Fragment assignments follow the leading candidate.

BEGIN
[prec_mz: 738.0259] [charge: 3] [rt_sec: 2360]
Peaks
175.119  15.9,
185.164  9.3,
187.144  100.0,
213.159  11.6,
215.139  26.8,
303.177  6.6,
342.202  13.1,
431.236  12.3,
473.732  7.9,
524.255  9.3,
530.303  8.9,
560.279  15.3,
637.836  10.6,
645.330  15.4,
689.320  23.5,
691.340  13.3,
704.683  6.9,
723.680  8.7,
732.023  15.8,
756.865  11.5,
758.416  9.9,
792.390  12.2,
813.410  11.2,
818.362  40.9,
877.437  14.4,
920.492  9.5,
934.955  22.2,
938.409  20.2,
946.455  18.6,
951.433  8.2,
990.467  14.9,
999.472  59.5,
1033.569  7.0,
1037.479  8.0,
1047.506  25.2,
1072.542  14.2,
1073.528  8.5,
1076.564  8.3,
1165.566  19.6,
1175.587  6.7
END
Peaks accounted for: y1 +R (175.119) | y2 +Q (303.177) | y3 +Q (431.236) | y4 +E (560.279) | y5 +E (689.320) | y6 +E (818.362) | y7 +K (946.455) | y7(2+) (473.732) | y8 +T (1047.506) | y8(2+) (524.255) | y10(2+) +VK (637.836) | y12(2+) +SE[Cation:Na] (756.865) | y13(2+) +L (813.410) | y14(2+) +Q (877.437) | y15(2+) +D (934.955) | y16(2+) +E (999.472) | b2 +TL (215.139) | b8 (938.409) | b9 +V (1037.479) | b10 +K (1165.566) | y16-H2O(2+) (990.467) | a2 (187.144) | precursor-H2O(3+) (732.023)
Ranked matches:
1) TLEDQLSEVKTKEEEQQR plus a sodium ion in place of a proton (+21.982 Da), site not determined | 0.90
Protein: Myosin-4 (Myh4, Q5SX39)
Residues: 1255-1272

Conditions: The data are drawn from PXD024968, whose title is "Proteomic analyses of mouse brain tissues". Source species: Mus musculus. The digesting enzyme was trypsin. Acquisition details: instrument Q Exactive HF, fragmentation HCD.